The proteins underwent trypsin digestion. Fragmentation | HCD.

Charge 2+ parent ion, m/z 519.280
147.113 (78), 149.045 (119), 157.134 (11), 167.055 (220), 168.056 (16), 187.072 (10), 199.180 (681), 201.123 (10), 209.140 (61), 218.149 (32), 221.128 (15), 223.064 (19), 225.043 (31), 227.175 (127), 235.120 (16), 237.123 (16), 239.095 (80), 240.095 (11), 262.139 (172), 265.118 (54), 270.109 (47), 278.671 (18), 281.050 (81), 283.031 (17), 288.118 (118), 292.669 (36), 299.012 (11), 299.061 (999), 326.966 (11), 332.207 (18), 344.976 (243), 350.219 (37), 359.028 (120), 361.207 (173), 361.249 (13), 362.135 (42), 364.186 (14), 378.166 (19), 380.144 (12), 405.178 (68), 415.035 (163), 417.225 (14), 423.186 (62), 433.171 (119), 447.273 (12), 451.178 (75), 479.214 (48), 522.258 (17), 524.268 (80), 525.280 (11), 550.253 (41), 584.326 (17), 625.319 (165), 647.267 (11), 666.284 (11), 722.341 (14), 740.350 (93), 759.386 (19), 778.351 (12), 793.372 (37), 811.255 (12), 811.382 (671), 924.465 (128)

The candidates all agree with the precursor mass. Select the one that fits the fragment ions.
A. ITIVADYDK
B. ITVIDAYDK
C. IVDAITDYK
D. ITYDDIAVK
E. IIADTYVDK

Answer: E, IIADTYVDK.

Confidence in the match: very strong
Interpreted peaks: 147.113 y1, 187.072 int. AD, 199.180 a2, 227.175 b2, 237.123 int. TY-CO, 262.139 y2, 265.118 int. TY, 270.109 int. ADT-H2O, 288.118 int. ADT, 361.207 y3, 362.135 int. DTY-H2O, 364.186 int. TYV, 378.166 int. YVD, 380.144 int. DTY, 451.178 int. ADTY, 479.214 int. DTYV, 524.268 y4, 625.319 y5, 740.350 y6, 793.372 y7-H2O, 811.382 y7, 924.465 y8
Likely interfering peptide: HVIPHFTIM[Oxidation]DEAK (3+), giving 218.149 y2, 350.219 b3, 447.273 b4, 584.326 b5, 722.341 y6